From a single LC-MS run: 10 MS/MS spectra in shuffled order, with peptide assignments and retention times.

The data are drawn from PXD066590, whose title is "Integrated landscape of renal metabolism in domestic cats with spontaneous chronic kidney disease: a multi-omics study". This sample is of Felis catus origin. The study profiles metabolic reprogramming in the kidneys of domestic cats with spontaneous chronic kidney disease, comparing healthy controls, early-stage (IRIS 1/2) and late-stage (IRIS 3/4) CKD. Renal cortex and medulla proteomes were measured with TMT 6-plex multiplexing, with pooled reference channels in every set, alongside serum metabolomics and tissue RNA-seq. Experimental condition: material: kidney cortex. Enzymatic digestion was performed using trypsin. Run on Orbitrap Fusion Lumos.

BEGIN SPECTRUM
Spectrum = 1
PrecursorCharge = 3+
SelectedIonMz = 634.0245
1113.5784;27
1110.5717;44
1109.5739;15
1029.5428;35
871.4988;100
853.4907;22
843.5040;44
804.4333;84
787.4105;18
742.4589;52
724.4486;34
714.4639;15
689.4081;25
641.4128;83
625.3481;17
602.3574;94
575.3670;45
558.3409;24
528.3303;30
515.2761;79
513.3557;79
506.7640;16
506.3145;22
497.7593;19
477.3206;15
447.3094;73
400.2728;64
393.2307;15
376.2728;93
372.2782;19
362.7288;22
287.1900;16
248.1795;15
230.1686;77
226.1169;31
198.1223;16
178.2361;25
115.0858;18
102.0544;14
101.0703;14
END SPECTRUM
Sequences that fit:
1. [+229.1629]-GLLQTEPQN[+0.9840]NQAK[+229.1629] (high)
2. [+229.1629]-GLLQTEPQNN[+0.9840]QAK[+229.1629] (very low)
These differ only in where the modification sits.
Assigned peaks for the first candidate: 376.2728 -> y1 +K[+229.1629] | 447.3094 -> y2 +A | 575.3670 -> y3 +Q | 689.4081 -> y4 +N | 804.4333 -> y5 +N[+0.9840] | 1029.5428 -> y7 +PQ | 515.2761 -> y7^2 | 287.1900 -> b1 +[+229.1629]-G | 400.2728 -> b2 +L | 513.3557 -> b3 +L | 641.4128 -> b4 +Q | 742.4589 -> b5 +T | 871.4988 -> b6 +E | 558.3409 -> y3-17 | 787.4105 -> y5-17 | 506.7640 -> y7-17^2 | 724.4486 -> b5-18 | 853.4907 -> b6-18 | 372.2782 -> a2 | 714.4639 -> a5 | 843.5040 -> a6 | 198.1223 -> int(PQ-28) | 226.1169 -> int(PQ) | 101.0703 -> Q immonium | 102.0544 -> E immonium | 230.1686 -> cleaved tag
Elution time: 60.4 minutes

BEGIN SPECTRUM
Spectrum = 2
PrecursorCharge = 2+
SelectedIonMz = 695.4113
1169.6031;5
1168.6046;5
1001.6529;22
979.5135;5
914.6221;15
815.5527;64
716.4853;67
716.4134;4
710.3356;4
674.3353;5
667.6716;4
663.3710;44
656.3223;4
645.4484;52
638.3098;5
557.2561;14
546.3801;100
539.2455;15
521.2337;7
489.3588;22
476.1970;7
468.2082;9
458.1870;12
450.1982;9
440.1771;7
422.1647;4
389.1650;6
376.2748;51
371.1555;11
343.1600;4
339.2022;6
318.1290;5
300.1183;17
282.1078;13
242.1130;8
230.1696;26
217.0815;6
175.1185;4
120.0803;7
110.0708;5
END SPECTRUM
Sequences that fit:
1. DTTASVVAVGLK[+229.1629] (very high)
Assigned peaks: 376.2748 -> y1 +K[+229.1629] | 489.3588 -> y2 +L | 546.3801 -> y3 +G | 645.4484 -> y4 +V | 716.4853 -> y5 +A | 815.5527 -> y6 +V | 914.6221 -> y7 +V | 1001.6529 -> y8 +S | 217.0815 -> b2 +DT | 318.1290 -> b3 +T | 389.1650 -> b4 +A | 476.1970 -> b5 +S | 674.3353 -> b7 +VV | 300.1183 -> b3-18 | 371.1555 -> b4-18 | 458.1870 -> b5-18 | 557.2561 -> b6-18 | 656.3223 -> b7-18 | 230.1696 -> cleaved tag
Elution time: 94.0 minutes

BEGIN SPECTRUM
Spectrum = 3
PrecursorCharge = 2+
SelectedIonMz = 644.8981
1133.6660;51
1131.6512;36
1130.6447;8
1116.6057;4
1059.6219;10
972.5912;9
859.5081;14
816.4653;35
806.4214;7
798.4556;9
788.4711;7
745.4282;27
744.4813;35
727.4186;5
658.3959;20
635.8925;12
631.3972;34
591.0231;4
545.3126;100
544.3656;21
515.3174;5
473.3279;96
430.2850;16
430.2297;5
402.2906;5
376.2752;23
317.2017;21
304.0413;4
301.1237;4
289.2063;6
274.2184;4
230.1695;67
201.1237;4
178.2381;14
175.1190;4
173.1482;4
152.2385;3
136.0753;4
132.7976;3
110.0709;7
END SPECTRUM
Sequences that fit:
1. [+229.1629]-SLDISAPK[+229.1629] (very high)
Assigned peaks: 376.2752 -> y1 +K[+229.1629] | 473.3279 -> y2 +P | 544.3656 -> y3 +A | 631.3972 -> y4 +S | 744.4813 -> y5 +I | 859.5081 -> y6 +D | 972.5912 -> y7 +L | 317.2017 -> b1 +[+229.1629]-S | 430.2850 -> b2 +L | 545.3126 -> b3 +D | 658.3959 -> b4 +I | 745.4282 -> b5 +S | 816.4653 -> b6 +A | 727.4186 -> b5-18 | 798.4556 -> b6-18 | 289.2063 -> a1 | 402.2906 -> a2 | 788.4711 -> a6 | 635.8925 -> prec-18^2 | 201.1237 -> int(IS) | 230.1695 -> cleaved tag
Elution time: 69.8 minutes

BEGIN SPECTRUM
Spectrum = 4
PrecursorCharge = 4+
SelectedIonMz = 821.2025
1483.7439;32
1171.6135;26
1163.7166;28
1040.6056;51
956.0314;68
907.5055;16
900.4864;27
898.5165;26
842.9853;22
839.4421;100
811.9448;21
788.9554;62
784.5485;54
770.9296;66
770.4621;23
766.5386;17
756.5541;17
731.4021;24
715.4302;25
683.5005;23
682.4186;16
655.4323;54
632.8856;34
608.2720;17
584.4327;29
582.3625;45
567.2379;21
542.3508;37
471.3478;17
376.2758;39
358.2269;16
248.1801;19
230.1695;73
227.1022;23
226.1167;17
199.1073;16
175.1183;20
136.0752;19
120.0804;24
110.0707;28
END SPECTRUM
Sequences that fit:
1. [+229.1629]-QALLN[+0.9840]QTGDVTPEGTYVTPFK[+229.1629]DAK[+229.1629] (very high)
Assigned peaks: 376.2758 -> y1 +K[+229.1629] | 1163.7166 -> y6 | 582.3625 -> y6^2 | 632.8856 -> y7^2 +T | 682.4186 -> y8^2 +V | 842.9853 -> y11^2 +GTY | 907.5055 -> y12^2 +E | 956.0314 -> y13^2 +P | 358.2269 -> b1 +[+229.1629]-Q | 542.3508 -> b3 +AL | 655.4323 -> b4 +L | 770.4621 -> b5 +N[+0.9840] | 898.5165 -> b6 +Q | 1171.6135 -> b9 +TGD | 120.0804 -> F immonium | 136.0752 -> Y immonium | 230.1695 -> cleaved tag
Elution time: 128.8 minutes

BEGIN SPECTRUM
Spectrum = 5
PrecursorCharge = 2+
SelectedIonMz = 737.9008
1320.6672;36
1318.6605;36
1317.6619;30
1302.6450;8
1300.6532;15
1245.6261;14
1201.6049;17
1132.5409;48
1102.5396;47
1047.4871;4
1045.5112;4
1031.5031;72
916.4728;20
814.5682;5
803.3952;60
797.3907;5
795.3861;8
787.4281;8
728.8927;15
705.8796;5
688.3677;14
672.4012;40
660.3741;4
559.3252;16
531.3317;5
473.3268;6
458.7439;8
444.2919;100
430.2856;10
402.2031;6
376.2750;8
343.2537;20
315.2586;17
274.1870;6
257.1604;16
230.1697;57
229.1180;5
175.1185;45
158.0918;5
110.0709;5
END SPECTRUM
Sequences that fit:
1. [+229.1629]-LSEEDLDAVVR (very high)
Assigned peaks: 175.1185 -> y1 +R | 274.1870 -> y2 +V | 444.2919 -> y4 +AV | 672.4012 -> y6 +LD | 787.4281 -> y7 +D | 458.7439 -> y8^2 +E | 1045.5112 -> y9 +E | 1132.5409 -> y10 +S | 343.2537 -> b1 +[+229.1629]-L | 430.2856 -> b2 +S | 559.3252 -> b3 +E | 688.3677 -> b4 +E | 803.3952 -> b5 +D | 916.4728 -> b6 +L | 1031.5031 -> b7 +D | 1102.5396 -> b8 +A | 1201.6049 -> b9 +V | 158.0918 -> y1-17 | 257.1604 -> y2-17 | 315.2586 -> a1 | 531.3317 -> a3 | 660.3741 -> a4 | 728.8927 -> prec-18^2 | 229.1180 -> int(DL) | 230.1697 -> cleaved tag
Elution time: 111.3 minutes

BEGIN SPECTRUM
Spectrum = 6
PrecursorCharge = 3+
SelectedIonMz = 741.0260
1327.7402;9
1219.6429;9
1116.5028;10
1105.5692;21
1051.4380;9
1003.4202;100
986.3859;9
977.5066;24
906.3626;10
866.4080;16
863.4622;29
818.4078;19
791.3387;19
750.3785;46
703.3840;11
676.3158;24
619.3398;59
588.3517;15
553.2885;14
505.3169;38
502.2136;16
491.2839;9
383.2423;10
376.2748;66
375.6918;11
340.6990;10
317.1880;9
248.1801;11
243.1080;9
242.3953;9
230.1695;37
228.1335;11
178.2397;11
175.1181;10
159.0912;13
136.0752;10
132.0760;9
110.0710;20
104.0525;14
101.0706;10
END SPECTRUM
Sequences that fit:
1. [+229.1629]-FNQMLNQIPN[+0.9840]DYHSNR (very high)
Assigned peaks: 175.1181 -> y1 +R | 676.3158 -> y5 | 791.3387 -> y6 +D | 906.3626 -> y7 +N[+0.9840] | 1003.4202 -> y8 +P | 502.2136 -> y8^2 | 1116.5028 -> y9 +I | 491.2839 -> b2 +[+229.1629]-FN | 619.3398 -> b3 +Q | 750.3785 -> b4 +M | 863.4622 -> b5 +L | 977.5066 -> b6 +N | 1105.5692 -> b7 +Q | 986.3859 -> y8-17 | 228.1335 -> int(LN) | 243.1080 -> int(NQ) | 101.0706 -> Q immonium | 104.0525 -> M immonium | 110.0710 -> H immonium | 136.0752 -> Y immonium | 230.1695 -> cleaved tag
Elution time: 106.9 minutes

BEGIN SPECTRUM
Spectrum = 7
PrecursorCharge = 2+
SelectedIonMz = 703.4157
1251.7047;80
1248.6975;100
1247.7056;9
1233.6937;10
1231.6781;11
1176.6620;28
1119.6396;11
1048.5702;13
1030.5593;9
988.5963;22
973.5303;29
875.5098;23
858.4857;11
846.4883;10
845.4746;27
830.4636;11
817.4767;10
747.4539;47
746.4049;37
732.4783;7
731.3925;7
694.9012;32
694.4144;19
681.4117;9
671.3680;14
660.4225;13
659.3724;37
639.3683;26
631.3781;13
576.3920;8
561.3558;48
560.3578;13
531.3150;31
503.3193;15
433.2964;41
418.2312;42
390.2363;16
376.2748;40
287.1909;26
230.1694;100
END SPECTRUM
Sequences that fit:
1. [+229.1629]-GMLQSVQGK[+229.1629] (very high)
Assigned peaks: 376.2748 -> y1 +K[+229.1629] | 433.2964 -> y2 +G | 561.3558 -> y3 +Q | 660.4225 -> y4 +V | 747.4539 -> y5 +S | 875.5098 -> y6 +Q | 988.5963 -> y7 +L | 1119.6396 -> y8 +M | 287.1909 -> b1 +[+229.1629]-G | 418.2312 -> b2 +M | 531.3150 -> b3 +L | 659.3724 -> b4 +Q | 746.4049 -> b5 +S | 845.4746 -> b6 +V | 973.5303 -> b7 +Q | 1030.5593 -> b8 +G | 858.4857 -> y6-17 | 390.2363 -> a2 | 503.3193 -> a3 | 631.3781 -> a4 | 817.4767 -> a6 | 694.4144 -> prec-18^2 | 694.9012 -> prec-17^2 | 230.1694 -> cleaved tag
Elution time: 54.7 minutes

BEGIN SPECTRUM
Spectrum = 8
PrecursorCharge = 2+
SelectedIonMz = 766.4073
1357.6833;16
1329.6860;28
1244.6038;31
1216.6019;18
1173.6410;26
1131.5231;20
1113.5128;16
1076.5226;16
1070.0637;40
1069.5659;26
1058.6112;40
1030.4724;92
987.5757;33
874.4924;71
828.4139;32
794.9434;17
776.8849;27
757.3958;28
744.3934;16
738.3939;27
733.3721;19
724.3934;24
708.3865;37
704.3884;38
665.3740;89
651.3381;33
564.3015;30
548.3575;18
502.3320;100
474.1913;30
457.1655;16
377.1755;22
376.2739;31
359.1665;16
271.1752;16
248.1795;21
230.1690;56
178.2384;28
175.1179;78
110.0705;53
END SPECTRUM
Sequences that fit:
1. SDRDALGISDTLIR (very high)
Assigned peaks: 175.1179 -> y1 +R | 502.3320 -> y4 +TLI | 704.3884 -> y6 +SD | 874.4924 -> y8 +GI | 987.5757 -> y9 +L | 1058.6112 -> y10 +A | 1173.6410 -> y11 +D | 665.3740 -> y12^2 +R | 359.1665 -> b3 +SDR | 474.1913 -> b4 +D | 828.4139 -> b8 | 1030.4724 -> b10 +SD | 1131.5231 -> b11 +T | 1244.6038 -> b12 +L | 1357.6833 -> b13 +I | 271.1752 -> y2-17 | 457.1655 -> b4-17 | 1113.5128 -> b11-18 | 1216.6019 -> a12 | 1329.6860 -> a13 | 757.3958 -> prec-18^2
Elution time: 73.6 minutes

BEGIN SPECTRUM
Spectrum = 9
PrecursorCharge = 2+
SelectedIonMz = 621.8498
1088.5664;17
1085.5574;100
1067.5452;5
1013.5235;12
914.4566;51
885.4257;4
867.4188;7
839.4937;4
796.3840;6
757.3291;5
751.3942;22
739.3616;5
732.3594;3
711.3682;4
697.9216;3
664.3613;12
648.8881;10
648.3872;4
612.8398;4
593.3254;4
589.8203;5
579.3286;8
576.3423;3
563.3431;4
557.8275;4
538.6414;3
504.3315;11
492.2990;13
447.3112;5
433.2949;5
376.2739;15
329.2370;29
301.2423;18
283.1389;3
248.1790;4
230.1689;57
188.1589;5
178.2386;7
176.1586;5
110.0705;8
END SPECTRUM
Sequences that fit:
1. [+229.1629]-VYSC[+57.0215]GAK[+229.1629] (very high)
Assigned peaks: 376.2739 -> y1 +K[+229.1629] | 447.3112 -> y2 +A | 504.3315 -> y3 +G | 664.3613 -> y4 +C[+57.0215] | 751.3942 -> y5 +S | 914.4566 -> y6 +Y | 329.2370 -> b1 +[+229.1629]-V | 492.2990 -> b2 +Y | 579.3286 -> b3 +S | 739.3616 -> b4 +C[+57.0215] | 796.3840 -> b5 +G | 867.4188 -> b6 +A | 301.2423 -> a1 | 711.3682 -> a4 | 612.8398 -> prec-18^2 | 230.1689 -> cleaved tag
Elution time: 29.0 minutes

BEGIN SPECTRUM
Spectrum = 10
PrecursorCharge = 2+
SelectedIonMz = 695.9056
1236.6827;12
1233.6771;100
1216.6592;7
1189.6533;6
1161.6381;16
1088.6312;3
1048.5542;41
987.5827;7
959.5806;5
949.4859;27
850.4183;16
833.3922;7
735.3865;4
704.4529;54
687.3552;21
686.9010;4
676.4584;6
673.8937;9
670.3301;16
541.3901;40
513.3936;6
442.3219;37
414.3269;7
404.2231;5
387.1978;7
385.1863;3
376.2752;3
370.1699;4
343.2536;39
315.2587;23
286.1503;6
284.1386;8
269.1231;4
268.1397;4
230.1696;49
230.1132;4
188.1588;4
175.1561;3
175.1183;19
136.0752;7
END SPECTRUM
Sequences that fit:
1. [+229.1629]-LVVYPWTQR (very high)
Assigned peaks: 175.1183 -> y1 +R | 404.2231 -> y3 +TQ | 687.3552 -> y5 +PW | 850.4183 -> y6 +Y | 949.4859 -> y7 +V | 1048.5542 -> y8 +V | 343.2536 -> b1 +[+229.1629]-L | 442.3219 -> b2 +V | 541.3901 -> b3 +V | 704.4529 -> b4 +Y | 987.5827 -> b6 +PW | 1088.6312 -> b7 +T | 286.1503 -> y2-17 | 387.1978 -> y3-17 | 670.3301 -> y5-17 | 833.3922 -> y6-17 | 315.2587 -> a1 | 414.3269 -> a2 | 513.3936 -> a3 | 676.4584 -> a4 | 686.9010 -> prec-18^2 | 230.1132 -> int(TQ) | 284.1386 -> int(PW) | 385.1863 -> int(PWT) | 136.0752 -> Y immonium | 230.1696 -> cleaved tag
Elution time: 124.3 minutes